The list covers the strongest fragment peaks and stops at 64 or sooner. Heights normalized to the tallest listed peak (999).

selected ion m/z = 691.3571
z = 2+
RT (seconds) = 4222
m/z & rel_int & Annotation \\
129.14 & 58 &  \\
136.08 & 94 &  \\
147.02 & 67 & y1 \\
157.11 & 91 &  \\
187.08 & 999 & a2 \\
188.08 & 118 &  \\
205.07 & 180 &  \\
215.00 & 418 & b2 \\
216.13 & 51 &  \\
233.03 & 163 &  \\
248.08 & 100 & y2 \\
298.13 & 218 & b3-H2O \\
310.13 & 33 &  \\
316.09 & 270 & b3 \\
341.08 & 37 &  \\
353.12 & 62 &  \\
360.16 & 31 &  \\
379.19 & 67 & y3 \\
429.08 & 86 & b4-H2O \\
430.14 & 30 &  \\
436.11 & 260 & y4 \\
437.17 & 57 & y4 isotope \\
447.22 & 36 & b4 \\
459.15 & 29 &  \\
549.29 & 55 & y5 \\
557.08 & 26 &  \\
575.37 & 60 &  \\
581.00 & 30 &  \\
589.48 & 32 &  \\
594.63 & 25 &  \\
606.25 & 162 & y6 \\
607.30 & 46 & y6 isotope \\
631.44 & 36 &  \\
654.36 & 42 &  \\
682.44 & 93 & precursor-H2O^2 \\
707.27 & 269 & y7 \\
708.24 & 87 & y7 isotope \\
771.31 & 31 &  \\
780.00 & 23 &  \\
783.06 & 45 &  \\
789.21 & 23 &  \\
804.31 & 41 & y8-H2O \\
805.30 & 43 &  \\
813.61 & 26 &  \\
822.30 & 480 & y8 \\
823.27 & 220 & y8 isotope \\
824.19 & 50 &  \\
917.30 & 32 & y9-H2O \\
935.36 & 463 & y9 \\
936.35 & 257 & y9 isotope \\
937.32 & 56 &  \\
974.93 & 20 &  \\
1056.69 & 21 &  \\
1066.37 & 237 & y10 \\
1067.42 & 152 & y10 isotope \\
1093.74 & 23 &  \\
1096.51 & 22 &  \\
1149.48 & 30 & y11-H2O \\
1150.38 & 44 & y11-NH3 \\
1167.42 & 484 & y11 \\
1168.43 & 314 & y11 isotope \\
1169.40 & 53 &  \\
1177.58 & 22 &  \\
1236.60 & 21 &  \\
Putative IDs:
#1 TLTMIDTGIGMTK: 0.99
Modified residues: none; Monoisotopic mass: 1380.6993 Da; Matched intensity: 78%; Backbone bonds with an ion: 11 of 12; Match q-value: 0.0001; Neutral mass: 1380.700 Da

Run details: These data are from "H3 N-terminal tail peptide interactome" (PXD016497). organism=Xenopus laevis. The digestion used trypsin. Instrument and fragmentation method: Orbitrap Fusion, HCD. Fragment tolerance: 0.5 m/z.